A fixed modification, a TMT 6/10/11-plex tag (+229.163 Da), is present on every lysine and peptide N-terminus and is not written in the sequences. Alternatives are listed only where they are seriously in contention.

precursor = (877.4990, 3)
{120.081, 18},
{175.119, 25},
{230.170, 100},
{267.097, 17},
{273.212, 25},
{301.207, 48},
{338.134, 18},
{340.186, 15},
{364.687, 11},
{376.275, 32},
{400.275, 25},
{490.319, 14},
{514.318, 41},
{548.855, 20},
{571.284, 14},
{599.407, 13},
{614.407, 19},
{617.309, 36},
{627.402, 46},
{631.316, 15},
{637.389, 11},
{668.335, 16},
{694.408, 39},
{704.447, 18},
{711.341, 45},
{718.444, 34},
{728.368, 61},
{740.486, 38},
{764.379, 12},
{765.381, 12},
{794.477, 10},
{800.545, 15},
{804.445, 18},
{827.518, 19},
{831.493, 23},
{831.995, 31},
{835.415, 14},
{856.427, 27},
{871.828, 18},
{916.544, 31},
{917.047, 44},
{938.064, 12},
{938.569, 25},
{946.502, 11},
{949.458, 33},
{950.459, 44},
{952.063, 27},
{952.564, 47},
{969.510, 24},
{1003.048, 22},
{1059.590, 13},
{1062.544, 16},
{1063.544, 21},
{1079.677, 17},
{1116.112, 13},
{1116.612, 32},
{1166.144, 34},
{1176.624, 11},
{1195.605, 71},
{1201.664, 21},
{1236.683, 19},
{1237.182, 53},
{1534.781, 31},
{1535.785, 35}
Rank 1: AVNIISIRPLEPELGAPPGTGSGR, probability 0.99
Precursor error: -0.1 ppm
Bonds covered: 14 of 23
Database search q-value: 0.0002
Protein's organism: Drosophila melanogaster
Observed mass: 2629.475 Da
Order not fixed by the main ion series: I7-R8, P9-E11, P12-E13, P18-G23
Peak annotations: y1 at 175.119, intact tag at 230.170, a1 at 273.212, b1 at 301.207, int PLE at 340.186, y8^2 at 364.687, b2 at 400.275, b3 at 514.318, b8^2 at 548.855, a4 at 599.407, b4 at 627.402, y7 at 631.316, y8-NH3 at 711.341, b11^2 at 718.444, y8 at 728.368, b5 at 740.486, b6 at 827.518, b13^2 at 831.493, b13^2 M+1 at 831.995, y10 at 856.427, precursor-NH3^3 at 871.828, b15^2 at 916.544, b15^2 M+1 at 917.047, b16^2 at 952.063, b16^2 M+1 at 952.564, y11 at 969.510, b8-NH3 at 1079.677, y22^2 at 1116.112, y22^2 M+1 at 1116.612, y13 at 1195.605, y16 at 1534.781, y16 M+1 at 1535.785

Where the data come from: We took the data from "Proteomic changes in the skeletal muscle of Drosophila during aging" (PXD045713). Organism of origin: Drosophila melanogaster. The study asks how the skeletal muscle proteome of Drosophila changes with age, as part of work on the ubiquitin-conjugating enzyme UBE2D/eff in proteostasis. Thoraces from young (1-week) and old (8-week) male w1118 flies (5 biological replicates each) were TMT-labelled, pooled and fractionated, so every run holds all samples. For digestion, trypsin was used. Fragmentation was carried out by HCD, with Orbitrap Fusion as the instrument.